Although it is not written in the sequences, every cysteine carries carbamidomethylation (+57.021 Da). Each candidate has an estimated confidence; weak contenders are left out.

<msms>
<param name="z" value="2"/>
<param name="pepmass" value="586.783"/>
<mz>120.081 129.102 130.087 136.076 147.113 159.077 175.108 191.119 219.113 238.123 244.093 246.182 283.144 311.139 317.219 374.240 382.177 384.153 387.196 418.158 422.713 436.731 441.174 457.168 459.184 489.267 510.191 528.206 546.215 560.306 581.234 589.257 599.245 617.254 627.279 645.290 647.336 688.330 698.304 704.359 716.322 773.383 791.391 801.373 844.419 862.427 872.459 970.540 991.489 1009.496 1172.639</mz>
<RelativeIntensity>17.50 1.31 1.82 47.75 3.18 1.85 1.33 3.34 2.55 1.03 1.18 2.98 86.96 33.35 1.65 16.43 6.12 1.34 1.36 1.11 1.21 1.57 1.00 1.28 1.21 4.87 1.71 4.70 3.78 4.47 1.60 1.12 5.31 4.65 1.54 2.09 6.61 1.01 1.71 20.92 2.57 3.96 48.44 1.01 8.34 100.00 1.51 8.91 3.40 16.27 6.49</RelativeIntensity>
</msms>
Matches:
* YFASGSADGAVK | almost certain, 99%
Intensity explained: 88% | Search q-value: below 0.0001 | From protein: Cleavage stimulation factor 50 kDa subunit (LOC113505538, A0A7E5WVB5) | Protein's organism: Trichoplusia ni | Precursor neutral mass: 1171.551 Da | Residues whose order the peaks leave open: none
Peaks accounted for: 120.081 -> F immonium | 129.102 -> y1-H2O | 130.087 -> y1-NH3 | 136.076 -> Y immonium | 147.113 -> y1 | 159.077 -> internal AS | 191.119 -> internal FA-CO | 219.113 -> internal FA | 244.093 -> internal ADG | 246.182 -> y2 | 283.144 -> a2 | 311.139 -> b2 | 317.219 -> y3 | 374.240 -> y4 | 382.177 -> b3 | 387.196 -> y9-H2O++ | 422.713 -> y10-H2O++ | 489.267 -> y5 | 560.306 -> y6 | 647.336 -> y7 | 704.359 -> y8 | 773.383 -> y9-H2O | 791.391 -> y9 | 844.419 -> y10-H2O | 862.427 -> y10 | 991.489 -> y11-H2O | 1009.496 -> y11

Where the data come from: The study's record names Spodoptera frugiperda and Trichoplusia ni. Conditions of this sample: strain: High Five; material: cells; extract: tryptic peptides, high pH reversed-phase prefractionated; method: MaxQuant Andromeda peak list, HCD FTMS. Proteolysis: trypsin. Charge deconvolution was applied to those fragments whose charge was readable.